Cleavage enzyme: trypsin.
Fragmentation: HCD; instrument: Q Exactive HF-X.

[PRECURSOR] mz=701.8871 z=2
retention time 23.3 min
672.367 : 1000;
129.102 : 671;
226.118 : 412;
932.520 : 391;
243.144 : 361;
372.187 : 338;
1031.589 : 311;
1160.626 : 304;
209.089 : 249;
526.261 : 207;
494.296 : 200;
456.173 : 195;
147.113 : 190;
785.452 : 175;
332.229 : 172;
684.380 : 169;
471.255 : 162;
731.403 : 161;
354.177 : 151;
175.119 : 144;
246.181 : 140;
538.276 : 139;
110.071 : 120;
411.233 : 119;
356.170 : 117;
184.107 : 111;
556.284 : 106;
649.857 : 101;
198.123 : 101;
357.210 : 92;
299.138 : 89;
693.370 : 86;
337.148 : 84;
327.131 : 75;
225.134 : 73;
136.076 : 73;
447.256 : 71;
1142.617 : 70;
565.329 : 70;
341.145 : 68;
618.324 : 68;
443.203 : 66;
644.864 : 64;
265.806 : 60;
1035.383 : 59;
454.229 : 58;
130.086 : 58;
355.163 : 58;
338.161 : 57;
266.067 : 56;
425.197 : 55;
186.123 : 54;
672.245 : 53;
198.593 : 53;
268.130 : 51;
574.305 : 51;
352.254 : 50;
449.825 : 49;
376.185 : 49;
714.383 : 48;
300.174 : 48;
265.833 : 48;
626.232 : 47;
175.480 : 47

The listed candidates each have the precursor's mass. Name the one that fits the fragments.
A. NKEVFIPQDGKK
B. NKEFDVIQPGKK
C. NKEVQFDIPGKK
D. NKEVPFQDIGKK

It is A, NKEVFIPQDGKK. Matched b and y ions per candidate: 14 for A, 7 for B, 9 for C and 9 for D.

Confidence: almost certain, 99%
Ion assignments:
y1-H2O	129.10
y1-NH3	130.09
y1	147.11
int. GK	186.12
b2-H2O	225.13
b2-NH3	226.12
b2	243.14
y3	332.23
int. PQD	341.15
b3-H2O	354.18
b3-NH3	355.16
int. KEV	357.21
b3	372.19
int. EVF	376.19
y4	447.26
b4-NH3	454.23
b4	471.26
int. PQDGK	526.26
b5	618.32
y11++	644.86
y6	672.37
precursor-NH3++	693.37
b6-NH3	714.38
b6	731.40
y7	785.45
y8	932.52
y9	1031.59
y10-H2O	1142.62
y10	1160.63